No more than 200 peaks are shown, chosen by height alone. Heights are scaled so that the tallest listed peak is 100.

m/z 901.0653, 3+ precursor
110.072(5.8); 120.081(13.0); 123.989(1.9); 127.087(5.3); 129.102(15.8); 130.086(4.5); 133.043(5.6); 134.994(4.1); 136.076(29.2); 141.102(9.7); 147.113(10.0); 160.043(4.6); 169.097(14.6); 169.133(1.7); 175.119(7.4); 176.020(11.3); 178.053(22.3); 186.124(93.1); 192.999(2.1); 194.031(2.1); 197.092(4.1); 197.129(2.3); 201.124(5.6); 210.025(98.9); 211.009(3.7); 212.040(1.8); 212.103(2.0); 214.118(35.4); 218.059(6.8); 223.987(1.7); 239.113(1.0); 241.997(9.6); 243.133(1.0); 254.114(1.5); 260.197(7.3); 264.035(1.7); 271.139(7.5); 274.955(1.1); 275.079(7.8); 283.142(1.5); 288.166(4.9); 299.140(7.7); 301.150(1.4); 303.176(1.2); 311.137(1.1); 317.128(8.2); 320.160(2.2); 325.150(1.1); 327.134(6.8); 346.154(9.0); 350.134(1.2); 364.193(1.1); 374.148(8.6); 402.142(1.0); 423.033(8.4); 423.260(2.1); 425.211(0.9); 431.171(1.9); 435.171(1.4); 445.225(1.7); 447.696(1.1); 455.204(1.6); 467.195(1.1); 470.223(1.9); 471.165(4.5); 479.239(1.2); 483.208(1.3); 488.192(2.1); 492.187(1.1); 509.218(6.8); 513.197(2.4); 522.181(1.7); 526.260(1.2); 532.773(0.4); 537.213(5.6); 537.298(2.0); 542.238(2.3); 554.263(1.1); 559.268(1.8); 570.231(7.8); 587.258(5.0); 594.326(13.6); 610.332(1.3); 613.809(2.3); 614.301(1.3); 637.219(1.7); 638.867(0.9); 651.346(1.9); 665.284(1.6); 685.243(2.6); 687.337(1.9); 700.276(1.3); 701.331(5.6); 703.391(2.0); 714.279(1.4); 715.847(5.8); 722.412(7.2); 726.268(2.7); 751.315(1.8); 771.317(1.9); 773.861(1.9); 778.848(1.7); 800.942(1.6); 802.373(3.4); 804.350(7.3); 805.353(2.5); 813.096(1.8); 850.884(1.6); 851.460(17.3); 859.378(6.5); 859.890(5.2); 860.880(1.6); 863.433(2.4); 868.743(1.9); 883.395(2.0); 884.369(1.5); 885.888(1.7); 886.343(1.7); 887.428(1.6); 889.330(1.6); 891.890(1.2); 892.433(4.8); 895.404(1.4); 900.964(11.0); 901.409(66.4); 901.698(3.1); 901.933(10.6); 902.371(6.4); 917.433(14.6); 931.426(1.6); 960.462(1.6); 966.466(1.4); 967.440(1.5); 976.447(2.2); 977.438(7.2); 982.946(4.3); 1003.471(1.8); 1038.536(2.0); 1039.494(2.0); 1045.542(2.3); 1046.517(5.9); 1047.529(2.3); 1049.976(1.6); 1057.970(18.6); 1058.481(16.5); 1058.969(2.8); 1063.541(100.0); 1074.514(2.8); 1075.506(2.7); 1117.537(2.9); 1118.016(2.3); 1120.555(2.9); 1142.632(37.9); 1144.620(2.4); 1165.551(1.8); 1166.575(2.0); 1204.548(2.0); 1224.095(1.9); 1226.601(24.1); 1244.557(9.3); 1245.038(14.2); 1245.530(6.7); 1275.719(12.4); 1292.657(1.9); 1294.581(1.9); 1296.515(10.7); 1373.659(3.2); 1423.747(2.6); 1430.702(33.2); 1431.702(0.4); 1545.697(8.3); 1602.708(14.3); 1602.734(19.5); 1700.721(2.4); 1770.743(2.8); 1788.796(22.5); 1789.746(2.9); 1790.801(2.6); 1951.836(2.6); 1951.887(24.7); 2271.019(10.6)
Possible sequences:
#1 DVGC[Carbamidomethyl]GVYYADGNGFYPDEKGNYLK, probability 90%
Theoretical neutral mass: 2700.1802 Da; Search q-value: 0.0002; Residues whose order the peaks leave open: D1-Y7, Y8-N12, P16-D17
Peak identities: immonium F at 120.081, y1-H2O at 129.102, y1-NH3 at 130.086, immonium C(cam) at 133.043, immonium Y at 136.076, y1 at 147.113, b2-H2O at 197.092, b3-H2O at 254.114, y2 at 260.197, int GC[Carbamidomethyl]G at 275.079, int VGC[Carbamidomethyl] at 317.128, int GVY at 320.160, int YAD at 350.134, int VGC[Carbamidomethyl]G at 374.148, y3 at 423.260, int PDEK at 470.223, b5-H2O at 471.165, int YYAD at 513.197, y4 at 537.298, b6-H2O at 570.231, y5 at 594.326, y10²⁺ at 613.809, y11²⁺ at 687.337, y12²⁺ at 715.847, y6 at 722.412, b7 at 751.315, y7 at 851.460, y16-NH3²⁺ at 885.888, parent-NH3³⁺ at 895.404, y17-NH3²⁺ at 967.440, y9-H2O at 1045.542, y9-NH3 at 1046.517, y9-NH3 M+1 at 1047.529, y9 at 1063.541, y10 at 1226.601, y11 at 1373.659, y12 at 1430.702, y12 M+1 at 1431.702

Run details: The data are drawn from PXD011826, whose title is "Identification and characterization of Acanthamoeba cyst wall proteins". The material is from Acanthamoeba castellanii str. Neff. Experimental condition: strain: Neff; material: purified mature cyst walls. The digest was prepared with trypsin.